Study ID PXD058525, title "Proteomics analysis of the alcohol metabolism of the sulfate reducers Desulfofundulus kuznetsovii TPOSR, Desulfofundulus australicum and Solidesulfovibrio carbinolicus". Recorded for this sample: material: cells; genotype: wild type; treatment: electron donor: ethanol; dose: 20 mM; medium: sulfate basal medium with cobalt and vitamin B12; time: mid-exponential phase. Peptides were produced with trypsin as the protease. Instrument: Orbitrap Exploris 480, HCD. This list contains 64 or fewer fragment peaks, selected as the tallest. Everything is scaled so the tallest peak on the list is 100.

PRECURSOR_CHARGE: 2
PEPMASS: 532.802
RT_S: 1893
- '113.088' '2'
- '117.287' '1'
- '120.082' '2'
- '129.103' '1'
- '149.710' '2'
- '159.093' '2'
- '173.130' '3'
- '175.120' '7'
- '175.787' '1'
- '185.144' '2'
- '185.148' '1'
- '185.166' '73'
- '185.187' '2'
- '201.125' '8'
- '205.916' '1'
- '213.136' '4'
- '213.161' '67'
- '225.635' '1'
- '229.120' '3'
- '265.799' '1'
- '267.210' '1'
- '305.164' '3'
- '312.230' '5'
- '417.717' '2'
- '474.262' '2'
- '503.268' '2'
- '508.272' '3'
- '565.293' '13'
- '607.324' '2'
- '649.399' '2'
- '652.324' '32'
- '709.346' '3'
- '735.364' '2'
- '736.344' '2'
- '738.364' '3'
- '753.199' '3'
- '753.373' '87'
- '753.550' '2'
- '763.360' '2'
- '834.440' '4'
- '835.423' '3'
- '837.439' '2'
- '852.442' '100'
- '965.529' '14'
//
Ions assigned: y1 (175.120), y3 (508.272), y4 (565.293), y5 (652.324), y6 (753.373), y7 (852.442), y8 (965.529), b2 (213.161), b3 (312.230), y2-NH3 (305.164), y6-H2O (735.364), y6-NH3 (736.344), y7-NH3 (835.423), y7-H2O^2 (417.717), y8-H2O^2 (474.262), a2 (185.166), internal VT-CO (173.130), internal VT (201.125), Imm-F (120.082), Imm-W (159.093)
Candidate sequences:
1. VLVTSGWFR (99%)
Modified residues: none
Monoisotopic mass: 1063.5815 Da
Share of listed intensity explained: 90%
Backbone bonds with an ion: 7 of 8
Observed mass: 1063.589 Da